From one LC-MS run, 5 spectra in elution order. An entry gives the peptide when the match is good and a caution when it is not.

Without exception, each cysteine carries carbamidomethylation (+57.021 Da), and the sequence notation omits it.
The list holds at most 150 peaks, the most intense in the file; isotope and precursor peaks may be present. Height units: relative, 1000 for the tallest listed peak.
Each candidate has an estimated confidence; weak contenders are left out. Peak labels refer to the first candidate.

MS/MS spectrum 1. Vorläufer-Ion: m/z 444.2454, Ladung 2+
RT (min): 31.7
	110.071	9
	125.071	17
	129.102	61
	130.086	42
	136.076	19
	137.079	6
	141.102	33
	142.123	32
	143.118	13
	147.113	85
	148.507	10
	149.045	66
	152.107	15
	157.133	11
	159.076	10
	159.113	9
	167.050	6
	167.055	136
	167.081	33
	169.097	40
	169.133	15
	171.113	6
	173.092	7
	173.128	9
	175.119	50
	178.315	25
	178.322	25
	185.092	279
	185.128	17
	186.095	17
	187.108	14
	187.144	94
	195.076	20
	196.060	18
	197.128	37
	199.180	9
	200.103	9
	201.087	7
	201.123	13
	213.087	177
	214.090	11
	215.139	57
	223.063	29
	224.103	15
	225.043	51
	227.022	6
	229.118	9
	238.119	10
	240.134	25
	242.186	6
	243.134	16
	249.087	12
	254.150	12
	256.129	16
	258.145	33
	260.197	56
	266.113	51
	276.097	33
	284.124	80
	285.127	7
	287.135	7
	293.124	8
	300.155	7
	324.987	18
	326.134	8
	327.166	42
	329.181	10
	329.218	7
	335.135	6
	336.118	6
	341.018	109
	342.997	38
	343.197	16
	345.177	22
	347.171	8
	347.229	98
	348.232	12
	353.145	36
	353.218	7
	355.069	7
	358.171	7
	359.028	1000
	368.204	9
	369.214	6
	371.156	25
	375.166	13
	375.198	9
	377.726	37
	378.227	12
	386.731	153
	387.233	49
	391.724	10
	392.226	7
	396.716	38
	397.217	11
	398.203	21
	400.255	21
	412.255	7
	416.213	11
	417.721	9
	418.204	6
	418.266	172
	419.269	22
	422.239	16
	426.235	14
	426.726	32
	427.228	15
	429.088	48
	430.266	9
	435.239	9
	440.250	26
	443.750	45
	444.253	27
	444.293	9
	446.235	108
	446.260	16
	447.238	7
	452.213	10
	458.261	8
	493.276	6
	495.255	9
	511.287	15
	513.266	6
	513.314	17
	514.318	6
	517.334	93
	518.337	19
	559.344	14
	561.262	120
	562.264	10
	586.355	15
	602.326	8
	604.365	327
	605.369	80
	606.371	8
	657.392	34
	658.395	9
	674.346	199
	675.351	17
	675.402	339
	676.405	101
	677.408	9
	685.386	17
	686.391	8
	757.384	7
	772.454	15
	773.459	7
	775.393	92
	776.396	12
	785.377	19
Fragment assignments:
* 129.10 = y1-H2O
* 130.09 = y1-NH3
* 141.10 = internal PA-CO
* 143.12 = internal VA-CO
* 147.11 = y1
* 159.08 = internal AS
* 159.11 = internal SV-CO
* 169.10 = internal PA
* 171.11 = internal VA
* 185.09 = a2
* 186.10 = a2 iso1
* 187.11 = internal SV
* 195.08 = b2-H2O
* 201.12 = y4-NH3++
* 213.09 = b2
* 214.09 = b2 iso1
* 240.13 = internal ASV-H2O
* 242.19 = y2-H2O
* 256.13 = a3
* 258.15 = internal ASV
* 260.20 = y2
* 266.11 = b3-H2O
* 284.12 = b3
* 285.13 = b3 iso1
* 329.18 = internal ASVA
* 329.22 = y3-H2O
* 345.18 = internal SVAS
* 347.23 = y3
* 348.23 = y3 iso1
* 353.15 = b4-H2O
* 371.16 = b4
* 377.73 = y8-H2O++
* 378.23 = y8-H2O++ iso1
* 386.73 = y8++
* 387.23 = y8++ iso1
* 400.26 = y4-H2O
* 418.27 = y4
* 419.27 = y4 iso1
* 426.24 = internal PASVA
* 435.24 = prec-H2O++
* 452.21 = b5-H2O
* 513.27 = internal PASVAS
* 517.33 = y5
* 518.34 = y5 iso1
* 586.36 = y6-H2O
* 604.37 = y6
* 605.37 = y6 iso1
* 606.37 = y6 iso2
* 657.39 = y7-H2O
* 658.40 = y7-H2O iso1
* 675.40 = y7
* 676.41 = y7 iso1
* 677.41 = y7 iso2
* 772.45 = y8
* 773.46 = y8 iso1
Potential peptides:
1. DPASVASLK - 99%
Chemical formula: C38H66N10O14
Explained intensity: 46%
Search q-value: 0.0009
Precursor neutral mass: 886.476 Da

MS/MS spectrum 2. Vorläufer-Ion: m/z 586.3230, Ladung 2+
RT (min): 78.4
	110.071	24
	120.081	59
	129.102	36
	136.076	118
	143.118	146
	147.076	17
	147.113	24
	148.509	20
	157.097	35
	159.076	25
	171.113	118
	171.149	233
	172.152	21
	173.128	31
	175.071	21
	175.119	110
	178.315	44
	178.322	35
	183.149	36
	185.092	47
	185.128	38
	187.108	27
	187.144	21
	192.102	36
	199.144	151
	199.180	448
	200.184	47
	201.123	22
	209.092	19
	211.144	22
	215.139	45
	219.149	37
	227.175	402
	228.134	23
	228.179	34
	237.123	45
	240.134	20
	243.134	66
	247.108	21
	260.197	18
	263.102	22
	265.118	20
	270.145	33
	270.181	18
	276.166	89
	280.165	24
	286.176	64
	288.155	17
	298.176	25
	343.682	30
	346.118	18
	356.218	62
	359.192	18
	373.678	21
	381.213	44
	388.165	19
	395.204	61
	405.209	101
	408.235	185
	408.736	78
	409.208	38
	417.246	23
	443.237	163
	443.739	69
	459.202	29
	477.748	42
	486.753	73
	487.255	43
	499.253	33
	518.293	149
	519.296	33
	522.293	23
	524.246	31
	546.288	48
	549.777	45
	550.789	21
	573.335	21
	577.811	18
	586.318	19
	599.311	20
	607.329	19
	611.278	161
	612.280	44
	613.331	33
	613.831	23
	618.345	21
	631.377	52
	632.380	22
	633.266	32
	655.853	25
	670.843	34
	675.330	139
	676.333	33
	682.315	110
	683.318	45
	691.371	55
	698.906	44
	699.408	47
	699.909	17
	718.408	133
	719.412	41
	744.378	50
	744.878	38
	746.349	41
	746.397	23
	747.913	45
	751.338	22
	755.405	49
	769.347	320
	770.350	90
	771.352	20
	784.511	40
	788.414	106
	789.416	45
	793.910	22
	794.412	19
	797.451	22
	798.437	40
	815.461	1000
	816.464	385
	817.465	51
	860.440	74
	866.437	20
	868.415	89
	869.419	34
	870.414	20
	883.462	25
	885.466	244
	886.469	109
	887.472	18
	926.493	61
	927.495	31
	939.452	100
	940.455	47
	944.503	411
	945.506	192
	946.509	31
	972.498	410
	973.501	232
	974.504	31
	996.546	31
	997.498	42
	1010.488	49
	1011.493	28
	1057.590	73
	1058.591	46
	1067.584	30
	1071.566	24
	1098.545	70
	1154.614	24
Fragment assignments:
* 171.15 = a2
* 172.15 = a2 iso1
* 175.12 = y1
* 199.14 = b2
* 280.17 = internal SPL-H2O
* 286.18 = b3
* 298.18 = internal SPL
* 417.25 = y3
* 443.24 = y7++
* 443.74 = y7++ iso1
* 477.75 = y8-H2O++
* 486.75 = y8++
* 487.26 = y8++ iso1
* 546.29 = y4
* 675.33 = y5
* 676.33 = y5 iso1
* 788.41 = y6
* 789.42 = y6 iso1
* 885.47 = y7
* 886.47 = y7 iso1
* 887.47 = y7 iso2
* 972.50 = y8
* 973.50 = y8 iso1
* 974.50 = y8 iso2
* 1071.57 = y9
Potential peptides:
1. VVSPLEELER selected as M+1 - 99%
Chemical formula: C51H87N13O18
Explained intensity: 23%
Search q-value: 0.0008
Precursor neutral mass: 1170.631 Da (M+1 peak)

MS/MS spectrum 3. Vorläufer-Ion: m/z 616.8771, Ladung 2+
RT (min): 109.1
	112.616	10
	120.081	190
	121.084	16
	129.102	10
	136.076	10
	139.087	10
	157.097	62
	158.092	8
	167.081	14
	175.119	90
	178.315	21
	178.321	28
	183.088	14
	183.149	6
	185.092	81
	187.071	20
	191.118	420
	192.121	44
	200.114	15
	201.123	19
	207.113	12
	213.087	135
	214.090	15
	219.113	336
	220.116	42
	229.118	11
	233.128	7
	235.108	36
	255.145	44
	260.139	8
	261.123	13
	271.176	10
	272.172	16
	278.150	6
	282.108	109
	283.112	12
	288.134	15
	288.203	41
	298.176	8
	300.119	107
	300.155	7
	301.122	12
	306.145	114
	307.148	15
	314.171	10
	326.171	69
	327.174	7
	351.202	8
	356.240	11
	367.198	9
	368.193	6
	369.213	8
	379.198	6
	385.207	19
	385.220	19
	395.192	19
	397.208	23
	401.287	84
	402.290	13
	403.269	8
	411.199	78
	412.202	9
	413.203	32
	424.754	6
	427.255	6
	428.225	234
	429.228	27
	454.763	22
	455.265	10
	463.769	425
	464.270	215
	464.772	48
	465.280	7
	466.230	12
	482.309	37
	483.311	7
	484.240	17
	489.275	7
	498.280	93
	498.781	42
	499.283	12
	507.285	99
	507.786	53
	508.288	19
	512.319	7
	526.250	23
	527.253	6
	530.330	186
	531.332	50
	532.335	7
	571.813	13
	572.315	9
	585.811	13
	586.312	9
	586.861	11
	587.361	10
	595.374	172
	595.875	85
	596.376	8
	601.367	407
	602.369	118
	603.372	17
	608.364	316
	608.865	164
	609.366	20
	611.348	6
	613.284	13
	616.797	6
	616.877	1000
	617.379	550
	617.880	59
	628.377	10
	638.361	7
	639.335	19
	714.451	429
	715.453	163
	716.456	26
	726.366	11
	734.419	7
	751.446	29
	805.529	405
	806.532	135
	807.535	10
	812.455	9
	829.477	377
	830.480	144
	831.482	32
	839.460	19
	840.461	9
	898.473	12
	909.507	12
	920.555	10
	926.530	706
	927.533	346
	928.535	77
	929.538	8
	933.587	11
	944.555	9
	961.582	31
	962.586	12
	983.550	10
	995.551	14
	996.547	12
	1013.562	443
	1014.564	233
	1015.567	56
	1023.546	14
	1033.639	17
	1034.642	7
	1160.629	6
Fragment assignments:
* 158.09 = y1-NH3
* 175.12 = y1
* 200.11 = b1
* 255.15 = y2-NH3
* 272.17 = y2
* 403.27 = y7++
* 411.20 = b3-NH3
* 412.20 = b3-NH3 iso1
* 424.75 = b7++
* 428.23 = b3
* 429.23 = b3 iso1
* 465.28 = y4-NH3
* 482.31 = y4
* 483.31 = y4 iso1
* 608.36 = prec-NH3++
* 608.87 = prec-NH3++ iso1
* 609.37 = prec-NH3++ iso2
* 616.88 = prec++
* 617.38 = prec++ iso1
* 617.88 = prec++ iso2
* 638.36 = b5
* 734.42 = b6-NH3
* 751.45 = b6
* 805.53 = y7
* 806.53 = y7 iso1
* 807.54 = y7 iso2
* 920.56 = y8
* 933.59 = a8
* 944.56 = b8-NH3
* 961.58 = b8
* 962.59 = b8 iso1
* 1033.64 = y9
* 1034.64 = y9 iso1
Potential peptides:
1. (+43.01)-RLDPLLPIPR - 80%
Precursor neutral mass: 1231.740 Da

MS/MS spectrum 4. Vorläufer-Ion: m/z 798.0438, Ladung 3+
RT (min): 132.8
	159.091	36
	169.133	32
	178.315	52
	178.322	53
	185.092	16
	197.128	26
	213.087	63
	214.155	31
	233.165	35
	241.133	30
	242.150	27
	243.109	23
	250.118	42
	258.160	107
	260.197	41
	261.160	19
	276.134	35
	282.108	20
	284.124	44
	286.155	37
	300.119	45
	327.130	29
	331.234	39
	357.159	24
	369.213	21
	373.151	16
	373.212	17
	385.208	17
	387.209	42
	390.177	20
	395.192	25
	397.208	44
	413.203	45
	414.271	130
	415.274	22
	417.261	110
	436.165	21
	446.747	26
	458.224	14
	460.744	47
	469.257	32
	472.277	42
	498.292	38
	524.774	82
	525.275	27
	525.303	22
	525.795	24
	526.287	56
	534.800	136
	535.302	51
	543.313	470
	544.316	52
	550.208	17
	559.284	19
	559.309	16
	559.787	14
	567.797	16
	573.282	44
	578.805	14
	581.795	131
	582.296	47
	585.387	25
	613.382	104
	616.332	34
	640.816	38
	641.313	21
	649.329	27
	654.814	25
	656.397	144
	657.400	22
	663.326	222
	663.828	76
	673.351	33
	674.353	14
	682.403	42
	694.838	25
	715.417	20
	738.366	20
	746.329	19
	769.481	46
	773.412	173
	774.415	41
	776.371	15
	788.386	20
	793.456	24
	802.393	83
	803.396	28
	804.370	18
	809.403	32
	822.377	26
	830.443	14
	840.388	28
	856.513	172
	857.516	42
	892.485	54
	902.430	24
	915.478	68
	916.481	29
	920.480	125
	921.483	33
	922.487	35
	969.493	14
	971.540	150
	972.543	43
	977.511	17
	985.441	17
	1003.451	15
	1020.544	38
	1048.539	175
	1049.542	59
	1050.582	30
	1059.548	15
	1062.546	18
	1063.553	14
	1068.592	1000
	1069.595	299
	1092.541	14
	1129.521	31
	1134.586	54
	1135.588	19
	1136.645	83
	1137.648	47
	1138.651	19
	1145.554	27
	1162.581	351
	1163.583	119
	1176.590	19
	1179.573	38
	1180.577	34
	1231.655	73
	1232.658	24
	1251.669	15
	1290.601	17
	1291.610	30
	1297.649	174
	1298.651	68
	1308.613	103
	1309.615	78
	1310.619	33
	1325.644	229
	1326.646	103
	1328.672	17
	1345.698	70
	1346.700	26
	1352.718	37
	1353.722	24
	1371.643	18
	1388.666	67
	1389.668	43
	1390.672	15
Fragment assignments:
* 260.20 = y2
* 472.28 = y4
* 559.31 = y5
* 673.35 = y6
* 674.35 = y6 iso1
* 694.84 = y12++
* 776.37 = y13++
* 802.39 = y7
* 803.40 = y7 iso1
* 822.38 = b8-H2O
* 840.39 = b8
* 915.48 = y8
* 916.48 = y8 iso1
* 985.44 = b9-H2O
* 1003.45 = b9
* 1062.55 = y9
* 1063.55 = y9 iso1
* 1176.59 = y10
* 1291.61 = y11
* 1371.64 = y12-NH3
* 1388.67 = y12
* 1389.67 = y12 iso1
* 1390.67 = y12 iso2
Potential peptides:
1. QGVTSFGYYPDNFLENSPDLK selected as M+1 - 90%
Chemical formula: C109H155N25O36
Explained intensity: 8%
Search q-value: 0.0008
Precursor neutral mass: 2391.110 Da (M+1 peak)

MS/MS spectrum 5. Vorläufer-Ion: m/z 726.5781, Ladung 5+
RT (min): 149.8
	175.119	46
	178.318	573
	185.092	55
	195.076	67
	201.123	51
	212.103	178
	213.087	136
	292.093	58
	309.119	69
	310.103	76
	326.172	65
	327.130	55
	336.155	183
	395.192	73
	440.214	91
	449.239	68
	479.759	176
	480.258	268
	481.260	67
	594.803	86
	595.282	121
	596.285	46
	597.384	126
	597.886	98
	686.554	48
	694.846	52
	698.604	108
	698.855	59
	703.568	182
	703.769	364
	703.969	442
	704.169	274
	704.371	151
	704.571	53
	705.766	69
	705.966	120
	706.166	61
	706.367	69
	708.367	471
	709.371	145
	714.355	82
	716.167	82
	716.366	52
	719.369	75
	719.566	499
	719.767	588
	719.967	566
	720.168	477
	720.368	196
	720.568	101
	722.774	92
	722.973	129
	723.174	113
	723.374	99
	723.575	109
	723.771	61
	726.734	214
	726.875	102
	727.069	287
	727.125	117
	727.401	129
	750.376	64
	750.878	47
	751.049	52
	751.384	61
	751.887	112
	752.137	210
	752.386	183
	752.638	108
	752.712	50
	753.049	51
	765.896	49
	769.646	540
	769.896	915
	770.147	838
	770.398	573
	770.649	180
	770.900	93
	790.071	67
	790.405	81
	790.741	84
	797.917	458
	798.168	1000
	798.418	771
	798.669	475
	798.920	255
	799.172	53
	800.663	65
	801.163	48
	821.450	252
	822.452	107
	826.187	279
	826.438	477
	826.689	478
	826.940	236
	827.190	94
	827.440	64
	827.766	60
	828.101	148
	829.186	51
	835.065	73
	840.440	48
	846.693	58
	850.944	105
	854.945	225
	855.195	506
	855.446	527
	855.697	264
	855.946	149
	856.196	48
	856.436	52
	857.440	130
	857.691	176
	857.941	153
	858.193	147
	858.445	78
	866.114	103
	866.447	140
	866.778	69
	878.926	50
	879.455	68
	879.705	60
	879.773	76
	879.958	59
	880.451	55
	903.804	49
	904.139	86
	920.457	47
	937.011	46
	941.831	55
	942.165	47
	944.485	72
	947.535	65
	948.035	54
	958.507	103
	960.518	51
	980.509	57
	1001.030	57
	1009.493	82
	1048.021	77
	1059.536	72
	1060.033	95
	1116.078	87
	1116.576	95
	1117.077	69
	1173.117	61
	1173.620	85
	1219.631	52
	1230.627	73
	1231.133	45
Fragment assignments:
* 175.12 = y1
* 195.08 = b2-NH3
* 212.10 = b2
* 309.12 = b3-H2O
* 310.10 = b3-NH3
* 327.13 = b3
* 440.21 = b4
* 479.76 = y8++
* 480.26 = y4
* 481.26 = y4 iso1
* 594.80 = y10++
* 595.28 = y5
* 596.29 = y5 iso1
* 694.85 = y12++
* 703.57 = y32^5
* 703.77 = y32^5 iso1
* 703.97 = y32^5 iso2
* 704.17 = y32^5 iso3
* 708.37 = y6
* 709.37 = y6 iso1
* 722.77 = prec-H2O^5
* 722.97 = prec-NH3^5
* 723.17 = prec-NH3^5 iso1
* 723.37 = prec-NH3^5 iso2
* 723.58 = prec-NH3^5 iso3
* 821.45 = y7
* 822.45 = y7 iso1
* 958.51 = y8
Potential peptides:
1. NPDILATIATRPDRPFSVGFAAETEHLLDYAAR selected as M+1 - 90%
Chemical formula: C162H251N45O50
Explained intensity: 17%
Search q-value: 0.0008
Precursor neutral mass: 3627.854 Da (M+1 peak)

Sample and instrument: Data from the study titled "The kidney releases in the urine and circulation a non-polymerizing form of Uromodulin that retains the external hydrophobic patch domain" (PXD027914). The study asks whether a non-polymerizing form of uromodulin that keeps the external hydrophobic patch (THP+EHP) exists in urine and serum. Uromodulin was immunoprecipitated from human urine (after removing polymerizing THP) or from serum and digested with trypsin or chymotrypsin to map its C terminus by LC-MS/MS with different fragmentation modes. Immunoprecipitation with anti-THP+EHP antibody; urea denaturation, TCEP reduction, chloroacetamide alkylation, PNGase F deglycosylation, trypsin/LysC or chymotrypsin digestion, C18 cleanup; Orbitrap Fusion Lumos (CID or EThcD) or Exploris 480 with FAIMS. Recorded for this sample: organism: Homo sapiens; method: Orbitrap Fusion Lumos, trypsin digest, EThcD. The protease used was trypsin. Precursors were fragmented using HCD.